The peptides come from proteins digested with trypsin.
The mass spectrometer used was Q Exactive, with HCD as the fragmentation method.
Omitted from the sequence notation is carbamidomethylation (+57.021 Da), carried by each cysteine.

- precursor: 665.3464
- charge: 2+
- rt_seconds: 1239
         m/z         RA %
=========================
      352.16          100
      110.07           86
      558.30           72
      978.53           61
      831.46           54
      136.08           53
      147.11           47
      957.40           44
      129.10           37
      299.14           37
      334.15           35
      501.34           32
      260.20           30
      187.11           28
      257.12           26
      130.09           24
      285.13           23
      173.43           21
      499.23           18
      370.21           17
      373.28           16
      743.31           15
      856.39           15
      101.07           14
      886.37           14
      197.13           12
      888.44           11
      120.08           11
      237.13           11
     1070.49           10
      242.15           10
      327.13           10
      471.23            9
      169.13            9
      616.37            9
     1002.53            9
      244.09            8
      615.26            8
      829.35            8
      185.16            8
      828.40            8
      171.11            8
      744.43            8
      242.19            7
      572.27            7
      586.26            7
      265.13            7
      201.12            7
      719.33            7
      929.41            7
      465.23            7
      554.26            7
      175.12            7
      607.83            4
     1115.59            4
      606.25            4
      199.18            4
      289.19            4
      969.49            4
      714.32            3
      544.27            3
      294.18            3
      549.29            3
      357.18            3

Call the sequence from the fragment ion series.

The precursor sits at m/z 665.3464 with charge 2+, so the neutral mass is 1328.678 Da.

y ions in order from the C-terminus, measured from water plus a proton (19.018):
y1 147.11: +128.09 = K
y2 260.20: +113.09 = L/I
y3 373.28: +113.08 = L/I
y(n) 501.34: +128.06 = maybe Q, or A + G; order not shown
y(n) 616.37: +115.03 = D
y(n) 744.43: +128.06 = Q
y(n) 831.46: +87.03 = S
y(n) 978.53: +147.07 = F
y(n) 1115.59: +137.06 = H
Subtracting the last y ion from MH+: 214.10 = maybe D + V; order not shown

b series | from N-terminus | start H+ (1.007):
b(n) 352.16: +351.15 = residues not identified by this step
b(n) 499.23: +147.07 = F
b(n) 586.26: +87.03 = S
b(n) 714.32: +128.06 = Q
b(n) 829.35: +115.03 = D
b(n) 886.37: +57.02 = G
b(n) 957.40: +71.03 = A
b(n) 1070.49: +113.09 = L/I
Last b -> MH+ - H2O (whole peptide): 241.18 = maybe K + L/I; order not shown

Sequence with mass gaps: [214.10]HFSQDGALLK. Mass does not tell L from I, so L stands for either.

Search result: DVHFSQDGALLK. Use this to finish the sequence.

The gap of 214.10 is DV, calculated 214.095.
Calculated mass 1328.672 Da; observed 1328.678 Da.

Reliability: 0.99
Fragment assignments: 101.07: imm. Q, 110.07: imm. H, 120.08: imm. F, 129.10: y1-H2O, 130.09: y1-NH3, 147.11: y1, 187.11: a2, 237.13: internal VH, 242.15: internal GAL, 242.19: y2-H2O, 244.09: internal QD, 260.20: y2, 285.13: internal HF, 334.15: b3-H2O, 352.16: b3, 357.18: internal DGAL, 373.28: y3, 471.23: a4, 499.23: b4, 501.34: y5, 549.29: y10-H2O²⁺, 558.30: y10²⁺, 586.26: b5, 607.83: y11²⁺, 616.37: y6, 714.32: b6, 744.43: y7, 829.35: b7, 831.46: y8, 886.37: b8, 929.41: a9, 957.40: b9, 978.53: y9, 1070.49: b10, 1115.59: y10